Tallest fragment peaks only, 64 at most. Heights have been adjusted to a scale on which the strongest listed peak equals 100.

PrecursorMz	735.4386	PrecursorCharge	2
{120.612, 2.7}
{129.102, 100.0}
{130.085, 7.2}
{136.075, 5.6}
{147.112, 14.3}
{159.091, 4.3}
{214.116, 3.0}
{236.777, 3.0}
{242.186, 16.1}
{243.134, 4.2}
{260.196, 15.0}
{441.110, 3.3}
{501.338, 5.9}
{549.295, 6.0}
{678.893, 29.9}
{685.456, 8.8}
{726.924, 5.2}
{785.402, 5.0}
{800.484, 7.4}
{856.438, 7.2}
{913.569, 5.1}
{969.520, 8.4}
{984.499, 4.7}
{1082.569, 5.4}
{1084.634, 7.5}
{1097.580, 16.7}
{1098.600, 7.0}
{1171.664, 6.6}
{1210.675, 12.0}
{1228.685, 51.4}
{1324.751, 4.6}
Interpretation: LKGSGNLDAIQIIK
Conf.: almost certain, 99%
Close rivals: none
Molecular formula: C65H116N18O20; Calculated monoisotopic mass: 1468.8613 Da; Mass error: +0.9 ppm; Share of listed intensity explained: 78%; Backbone bonds with an ion: 11 of 13; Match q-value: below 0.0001; Protein match: T-complex protein 1 subunit beta (cct-2, P47207); Residues: 184-197; Organism: Caenorhabditis elegans; Observed mass: 1468.863 Da; Residues the ladder does not order: G5-N6, A9-I10
Peak annotations: y1-H2O at 129.102, y1-NH3 at 130.085, y1 at 147.112, b2 at 242.186, y2 at 260.196, y4 at 501.338, b11++ at 549.295, y13++ at 678.893, y6 at 685.456, precursor-NH3++ at 726.924, y7 at 800.484, y8 at 913.569, y10 at 1084.634, y11 at 1171.664, b12 at 1210.675, y12 at 1228.685

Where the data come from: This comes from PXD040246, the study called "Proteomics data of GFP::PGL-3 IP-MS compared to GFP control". The material is from Caenorhabditis elegans. Experimental condition: material: embryos; treatment: heat stress (26 °C); extract: GFP-Trap immunoprecipitation. The proteins underwent trypsin digestion. For these measurements the instrument was Orbitrap Exploris 480 and fragmentation was done by HCD.